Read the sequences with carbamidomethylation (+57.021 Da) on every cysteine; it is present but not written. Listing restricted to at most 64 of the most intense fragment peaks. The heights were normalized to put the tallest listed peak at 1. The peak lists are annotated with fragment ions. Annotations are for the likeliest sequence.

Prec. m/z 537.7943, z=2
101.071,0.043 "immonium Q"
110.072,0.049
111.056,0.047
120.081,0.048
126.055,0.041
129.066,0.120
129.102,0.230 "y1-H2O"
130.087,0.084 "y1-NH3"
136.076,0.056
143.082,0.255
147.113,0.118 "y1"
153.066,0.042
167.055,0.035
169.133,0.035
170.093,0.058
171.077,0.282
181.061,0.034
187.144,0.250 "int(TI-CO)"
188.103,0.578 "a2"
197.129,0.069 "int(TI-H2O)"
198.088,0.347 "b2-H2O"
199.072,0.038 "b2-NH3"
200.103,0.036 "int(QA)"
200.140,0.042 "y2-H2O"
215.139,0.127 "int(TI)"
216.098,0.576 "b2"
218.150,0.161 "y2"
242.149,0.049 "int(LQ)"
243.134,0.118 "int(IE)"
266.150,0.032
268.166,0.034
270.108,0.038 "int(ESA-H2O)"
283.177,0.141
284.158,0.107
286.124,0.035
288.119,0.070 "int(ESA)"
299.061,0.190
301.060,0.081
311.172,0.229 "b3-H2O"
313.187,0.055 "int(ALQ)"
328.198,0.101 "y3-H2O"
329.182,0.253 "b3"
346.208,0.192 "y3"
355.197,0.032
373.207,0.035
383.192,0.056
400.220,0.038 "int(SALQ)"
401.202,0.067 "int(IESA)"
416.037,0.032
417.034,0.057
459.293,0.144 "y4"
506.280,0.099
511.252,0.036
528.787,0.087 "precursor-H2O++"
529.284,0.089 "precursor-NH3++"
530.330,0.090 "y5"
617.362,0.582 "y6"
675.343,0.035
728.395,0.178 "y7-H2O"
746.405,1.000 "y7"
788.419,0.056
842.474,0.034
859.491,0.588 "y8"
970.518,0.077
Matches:
1) NTIESALQAK [0.99]
Modified residues: none | Precursor error: +2.2 ppm | Explained intensity: 75% | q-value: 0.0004 | Protein: Thioesterase-like superfamily protein (C7S16_0365, A0AAW9D2E1) | Location: 132-141 | Stretches of unproven order: N1-T2

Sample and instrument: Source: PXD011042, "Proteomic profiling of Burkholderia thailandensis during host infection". Species listed for the study: Homo sapiens and Burkholderia thailandensis. Click reaction with biotin-alkyne and streptavidin enrichment; short SDS-PAGE lane cut into 10 bands, in-gel trypsin digestion; nanoLC C18 coupled to Q Exactive, data-dependent top-15, label-free spectral counting. Recorded for this sample: extract: total lysate (input); fraction: gel band 10. Cleaved with trypsin. The instrument used was Q Exactive.